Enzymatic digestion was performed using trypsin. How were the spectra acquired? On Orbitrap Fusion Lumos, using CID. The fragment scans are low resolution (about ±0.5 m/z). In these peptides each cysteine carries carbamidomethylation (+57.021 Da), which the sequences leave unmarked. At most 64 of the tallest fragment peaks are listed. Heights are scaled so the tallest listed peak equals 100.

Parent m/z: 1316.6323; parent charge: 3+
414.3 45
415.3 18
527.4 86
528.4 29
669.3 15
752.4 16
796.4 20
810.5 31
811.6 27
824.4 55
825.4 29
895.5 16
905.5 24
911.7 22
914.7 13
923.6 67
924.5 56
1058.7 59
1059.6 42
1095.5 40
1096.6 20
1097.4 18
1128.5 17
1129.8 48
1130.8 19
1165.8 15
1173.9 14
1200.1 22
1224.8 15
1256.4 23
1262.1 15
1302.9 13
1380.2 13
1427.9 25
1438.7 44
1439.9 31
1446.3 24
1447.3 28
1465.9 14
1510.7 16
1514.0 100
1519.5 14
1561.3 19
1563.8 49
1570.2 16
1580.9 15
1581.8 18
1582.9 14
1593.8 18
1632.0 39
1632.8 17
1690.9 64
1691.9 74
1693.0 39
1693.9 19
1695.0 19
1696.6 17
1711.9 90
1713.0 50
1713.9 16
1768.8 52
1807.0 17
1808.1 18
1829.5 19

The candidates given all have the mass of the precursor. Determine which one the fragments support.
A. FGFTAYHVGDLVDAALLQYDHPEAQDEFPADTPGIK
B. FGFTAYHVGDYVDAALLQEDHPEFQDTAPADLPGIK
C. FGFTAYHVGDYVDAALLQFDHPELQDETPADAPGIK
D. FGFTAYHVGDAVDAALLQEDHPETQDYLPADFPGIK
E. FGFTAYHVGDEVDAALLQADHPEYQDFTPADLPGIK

It's E: FGFTAYHVGDEVDAALLQADHPEYQDFTPADLPGIK. In terms of matched b and y ions, the counts are 7 for A, 8 for B, 7 for C, 11 for D and 21 for E.

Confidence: 0.99
Matched peaks: 414.3 (y4), 527.4 (y5), 528.4 (y5 M+1), 669.3 (b6-H2O), 752.4 (y20 3+), 796.4 (a7), 810.5 (y8), 824.4 (b7), 825.4 (b7 M+1), 895.5 (a8), 905.5 (b8-H2O), 911.7 (y9), 914.7 (y16 2+), 923.6 (b8), 1058.7 (y10), 1059.6 (y10 M+1), 1095.5 (b10), 1096.6 (b10 M+1), 1128.5 (y20 2+), 1129.8 (b21 2+), 1438.7 (b13), 1519.5 (b27 2+), 1580.9 (b15), 1593.8 (y14), 1690.9 (y15), 1691.9 (y15 M+1), 1807.0 (b17), 1808.1 (b17 M+1)